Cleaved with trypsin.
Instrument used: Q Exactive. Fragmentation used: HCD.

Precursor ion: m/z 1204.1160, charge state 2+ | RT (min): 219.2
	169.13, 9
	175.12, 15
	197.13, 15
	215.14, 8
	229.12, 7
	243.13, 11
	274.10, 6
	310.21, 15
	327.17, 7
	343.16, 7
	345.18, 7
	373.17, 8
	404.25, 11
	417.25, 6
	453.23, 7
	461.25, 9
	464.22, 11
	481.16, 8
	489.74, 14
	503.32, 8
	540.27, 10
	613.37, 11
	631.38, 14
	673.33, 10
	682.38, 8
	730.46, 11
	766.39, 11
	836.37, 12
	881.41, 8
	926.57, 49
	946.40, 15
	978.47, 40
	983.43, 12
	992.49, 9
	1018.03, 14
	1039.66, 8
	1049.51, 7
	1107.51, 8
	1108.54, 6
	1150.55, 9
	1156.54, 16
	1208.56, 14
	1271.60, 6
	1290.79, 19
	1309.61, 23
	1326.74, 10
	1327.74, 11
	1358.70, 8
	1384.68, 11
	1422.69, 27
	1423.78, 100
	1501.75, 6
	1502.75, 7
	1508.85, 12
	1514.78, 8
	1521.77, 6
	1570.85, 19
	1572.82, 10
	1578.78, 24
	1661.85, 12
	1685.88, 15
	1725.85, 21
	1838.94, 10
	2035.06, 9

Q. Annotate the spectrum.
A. 175.12 [y1], 417.25 [y3], 992.49 [y8], 1107.51 [y9], 1208.56 [y10], 1309.61 [y11], 1422.69 [y12], 1521.77 [y13], 1578.78 [y14], 1725.85 [y15], 1838.94 [y16], 2035.06 [y18], 1018.03 [y18²⁺], 274.10 [b3], 373.17 [b4], 682.38 [b7], 1358.70 [y12-CH4SO], 1514.78 [y14-CH4SO], 1661.85 [y15-CH4SO], 345.18 [a4], 310.21 [internal PVI], 613.37 [internal PVIFGV]

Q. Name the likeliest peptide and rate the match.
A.
#1 ESGVPVIFGVLTTDTM[Oxidation]QQALER (prob. 0.99)

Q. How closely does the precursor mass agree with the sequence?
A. Theoretical m/z = 1204.1123, thus error = +3.1 ppm.

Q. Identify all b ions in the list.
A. b3, b4 and b7.